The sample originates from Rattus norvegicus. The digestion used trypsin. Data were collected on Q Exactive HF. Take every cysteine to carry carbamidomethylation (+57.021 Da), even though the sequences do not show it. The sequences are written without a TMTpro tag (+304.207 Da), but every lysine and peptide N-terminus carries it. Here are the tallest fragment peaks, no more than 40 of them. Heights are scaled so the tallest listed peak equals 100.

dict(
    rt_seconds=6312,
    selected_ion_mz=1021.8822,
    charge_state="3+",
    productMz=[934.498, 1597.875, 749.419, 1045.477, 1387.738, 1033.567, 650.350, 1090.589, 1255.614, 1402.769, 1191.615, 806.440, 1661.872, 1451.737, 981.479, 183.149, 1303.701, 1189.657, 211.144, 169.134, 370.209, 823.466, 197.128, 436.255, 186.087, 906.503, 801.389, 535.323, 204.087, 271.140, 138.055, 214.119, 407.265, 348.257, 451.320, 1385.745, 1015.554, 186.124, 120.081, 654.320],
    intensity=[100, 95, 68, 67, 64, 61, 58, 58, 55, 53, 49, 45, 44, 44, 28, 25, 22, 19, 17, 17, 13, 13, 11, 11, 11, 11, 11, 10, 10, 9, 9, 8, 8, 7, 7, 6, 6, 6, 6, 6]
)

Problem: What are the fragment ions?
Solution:
| m/z | ion |
|---|---|
| 120.08 | F immonium |
| 169.13 | int(VP-CO) |
| 183.15 | int(PI-CO) |
| 186.09 | int(GQ) |
| 186.12 | int(VN-CO) |
| 197.13 | int(VP) |
| 211.14 | int(PI) |
| 214.12 | int(VN) |
| 271.14 | int(GVN) |
| 370.21 | int(VGVN) |
| 407.27 | int(VPIP) |
| 436.26 | b1+ |
| 535.32 | b2+ |
| 650.35 | b3+ |
| 654.32 | y6+ |
| 749.42 | b4+ |
| 801.39 | y7+ |
| 806.44 | b5+ |
| 906.50 | a6+ |
| 934.50 | b6+ |
| 981.48 | y9-CH4SO+ |
| 1015.55 | b7-H2O+ |
| 1033.57 | b7+ |
| 1045.48 | y9+ |
| 1090.59 | b8+ |
| 1189.66 | b9+ |
| 1191.62 | y11-CH4SO+ |
| 1255.61 | y11+ |
| 1303.70 | b10+ |
| 1385.75 | b11-NH3+ |
| 1387.74 | y13-CH4SO+ |
| 1402.77 | b11+ |
| 1451.74 | y13+ |
| 1597.88 | y15-CH4SO+ |
| 1661.87 | y15+ |

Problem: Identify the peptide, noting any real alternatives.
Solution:
- MVDVGQVGVNVPIPVPLPM[Oxidation]FSFTGSR (90%)
- MVDVGQVGVNVPIPVPLP[Oxidation]MFSFTGSR (10%)
The fragments leave the site open.

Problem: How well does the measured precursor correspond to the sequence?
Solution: m/z calculated: 1021.8825. Resulting error: -0.3 ppm.